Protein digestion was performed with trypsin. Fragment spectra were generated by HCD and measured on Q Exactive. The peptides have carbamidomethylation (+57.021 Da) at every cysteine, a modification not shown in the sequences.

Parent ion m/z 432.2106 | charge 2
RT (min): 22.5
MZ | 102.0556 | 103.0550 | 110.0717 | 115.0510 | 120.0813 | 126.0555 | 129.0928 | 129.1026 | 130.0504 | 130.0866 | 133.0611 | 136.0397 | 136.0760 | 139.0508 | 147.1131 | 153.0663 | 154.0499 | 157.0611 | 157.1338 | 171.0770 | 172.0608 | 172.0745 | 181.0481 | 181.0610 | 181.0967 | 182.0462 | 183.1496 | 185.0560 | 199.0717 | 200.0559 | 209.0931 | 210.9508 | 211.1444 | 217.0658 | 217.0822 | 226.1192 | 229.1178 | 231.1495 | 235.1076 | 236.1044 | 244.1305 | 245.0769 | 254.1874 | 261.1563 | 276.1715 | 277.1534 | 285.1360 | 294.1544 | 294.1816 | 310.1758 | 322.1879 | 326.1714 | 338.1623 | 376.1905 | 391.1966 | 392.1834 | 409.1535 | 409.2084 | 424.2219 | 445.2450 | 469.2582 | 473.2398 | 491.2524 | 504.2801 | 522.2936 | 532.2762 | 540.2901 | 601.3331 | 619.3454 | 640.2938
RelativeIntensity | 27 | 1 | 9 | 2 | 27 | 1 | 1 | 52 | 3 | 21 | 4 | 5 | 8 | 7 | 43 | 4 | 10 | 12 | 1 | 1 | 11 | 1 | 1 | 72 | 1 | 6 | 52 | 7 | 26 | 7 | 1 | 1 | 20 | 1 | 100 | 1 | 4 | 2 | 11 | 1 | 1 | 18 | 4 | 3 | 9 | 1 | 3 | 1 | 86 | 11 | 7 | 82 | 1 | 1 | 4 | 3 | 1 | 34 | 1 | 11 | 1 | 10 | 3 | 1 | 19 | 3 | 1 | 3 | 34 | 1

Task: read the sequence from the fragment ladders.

The precursor at m/z 432.2106, charge 2+, has a neutral mass of 862.407 Da.

Reading the y ions from the C-terminus, with water plus a proton (19.018) as the start:
y1 147.1131: +128.0953 = K
y2 294.1816: +147.0685 = F
y3 409.2084: +115.0268 = D
y4 522.2936: +113.0852 = L/I
y5 619.3454: +97.0518 = P
Spacing between the final y ion and MH+: 244.07 = perhaps D + E, or M(+15.99) + P (order unknown)

Result: <244.07>PLDFK, incomplete where a mass is shown. L = Leu or Ile.

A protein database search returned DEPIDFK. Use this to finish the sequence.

244.07: DE, 244.070 by calculation
Total: 862.407 Da calculated, 862.407 Da from the precursor.

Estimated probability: 99%
Marked peaks:
E immonium	102.0556
F immonium	120.0813
y1-H2O	129.1026
y1-NH3	130.0866
y1	147.1131
internal PI-CO	183.1496
internal PI	211.1444
a2	217.0822
internal ID	229.1178
b2	245.0769
y2-H2O	276.1715
y2-NH3	277.1534
y2	294.1816
y5++	310.1758
internal PID	326.1714
y3-H2O	391.1966
y3-NH3	392.1834
y3	409.2084
internal PIDF	473.2398
y4-H2O	504.2801
y4	522.2936
y5-H2O	601.3331
y5	619.3454